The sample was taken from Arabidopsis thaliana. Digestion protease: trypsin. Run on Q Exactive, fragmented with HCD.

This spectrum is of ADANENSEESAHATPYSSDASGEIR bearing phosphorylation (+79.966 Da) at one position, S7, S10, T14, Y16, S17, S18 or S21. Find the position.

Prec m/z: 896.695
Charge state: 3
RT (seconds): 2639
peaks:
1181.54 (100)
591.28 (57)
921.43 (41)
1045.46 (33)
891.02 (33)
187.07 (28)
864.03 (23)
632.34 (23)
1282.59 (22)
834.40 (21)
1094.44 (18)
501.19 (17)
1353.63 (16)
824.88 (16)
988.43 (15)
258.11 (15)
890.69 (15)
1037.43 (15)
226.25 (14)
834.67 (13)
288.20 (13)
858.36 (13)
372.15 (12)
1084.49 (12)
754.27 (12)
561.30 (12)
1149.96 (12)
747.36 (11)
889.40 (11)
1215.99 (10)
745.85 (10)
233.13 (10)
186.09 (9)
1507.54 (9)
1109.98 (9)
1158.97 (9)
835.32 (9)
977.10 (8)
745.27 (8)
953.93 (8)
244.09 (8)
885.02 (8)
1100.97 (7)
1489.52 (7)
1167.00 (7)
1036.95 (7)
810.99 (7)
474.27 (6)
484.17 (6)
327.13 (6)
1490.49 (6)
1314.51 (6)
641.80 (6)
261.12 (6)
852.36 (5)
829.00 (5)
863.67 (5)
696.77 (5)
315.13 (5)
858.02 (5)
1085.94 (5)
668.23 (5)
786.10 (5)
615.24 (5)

On the basis of y16²⁺ at 824.88, y17²⁺ at 889.40 and y18²⁺ at 953.93, the site that fits is S7, not S10. The modification must be on S7, not on T14, to fit y16²⁺ at 824.88, y12 at 1282.59 and y13 at 1353.63. What is seen for y11²⁺ at 591.28, y11 at 1181.54 and y12 at 1282.59 fits S7 and does not fit Y16. The modification is on S7: ADANENS[Phospho]EESAHATPYSSDASGEIR.

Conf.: 0.99
Ions assigned: 288.20 = y2, 474.27 = y4, 561.30 = y5, 632.34 = y6, 747.36 = y7, 834.40 = y8, 921.43 = y9, 1084.49 = y10, 1181.54 = y11, 591.28 = y11²⁺, 1282.59 = y12, 641.80 = y12²⁺, 1353.63 = y13, 745.85 = y14²⁺, 824.88 = y16²⁺, 889.40 = y17²⁺, 953.93 = y18²⁺, 1037.43 = y19²⁺, 1094.44 = y20²⁺, 1158.97 = y21²⁺, 1215.99 = y22²⁺, 810.99 = y22³⁺, 834.67 = y23³⁺, 187.07 = b2, 258.11 = b3, 372.15 = b4, 501.19 = b5, 615.24 = b6, 668.23 = b12²⁺, 1507.54 = b14, 754.27 = b14²⁺, 988.43 = y19-H3PO4²⁺, 1045.46 = y20-H3PO4²⁺, 1085.94 = y20-NH3²⁺, 1109.98 = y21-H3PO4²⁺, 1149.96 = y21-H2O²⁺, 1167.00 = y22-H3PO4²⁺, 484.17 = b5-NH3, 1489.52 = b14-H2O, 1490.49 = b14-NH3, 745.27 = b14-H2O²⁺, 864.03 = precursor-H3PO4³⁺, 890.69 = precursor-H2O³⁺, 891.02 = precursor-NH3³⁺, 186.09 = int. AN, 233.13 = int. PY-CO, 244.09 = int. NE, 261.12 = int. PY, 315.13 = int. ANE